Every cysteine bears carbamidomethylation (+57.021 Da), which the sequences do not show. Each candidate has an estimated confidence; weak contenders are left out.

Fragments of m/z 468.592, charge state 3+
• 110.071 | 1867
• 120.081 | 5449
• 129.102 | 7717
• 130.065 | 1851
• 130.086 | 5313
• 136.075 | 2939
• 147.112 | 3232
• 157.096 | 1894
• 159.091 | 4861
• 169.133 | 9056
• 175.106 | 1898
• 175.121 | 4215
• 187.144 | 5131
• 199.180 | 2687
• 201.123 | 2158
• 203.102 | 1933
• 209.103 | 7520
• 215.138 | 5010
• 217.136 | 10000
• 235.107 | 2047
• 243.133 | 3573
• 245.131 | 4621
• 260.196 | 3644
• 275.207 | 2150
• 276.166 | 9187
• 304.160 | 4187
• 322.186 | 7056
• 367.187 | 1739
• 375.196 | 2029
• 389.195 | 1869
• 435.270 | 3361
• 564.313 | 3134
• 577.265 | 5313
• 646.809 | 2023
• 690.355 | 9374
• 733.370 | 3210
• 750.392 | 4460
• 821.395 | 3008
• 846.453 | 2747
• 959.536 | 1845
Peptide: TTIEILDDLDKK
Probability: 0.90
Mods: none | Theoretical neutral mass: 1402.7555 Da | Bond coverage: 6 of 11 | Taxon: Nasonia vitripennis | Residues whose order the peaks leave open: I3-E4, D7-D10
Fragment matches:
129.102,y(1)-H2O
130.086,y(1)-NH3
147.112,y(1)
733.370,y(6)
846.453,y(7)
275.207,y(2)
203.102,b(2)
175.106,a(2)
959.536,y(8)
367.187,y(6) 2+

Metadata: Species of origin: Nasonia vitripennis. Enzyme used for proteolysis: trypsin. Instrument | Q Exactive HF.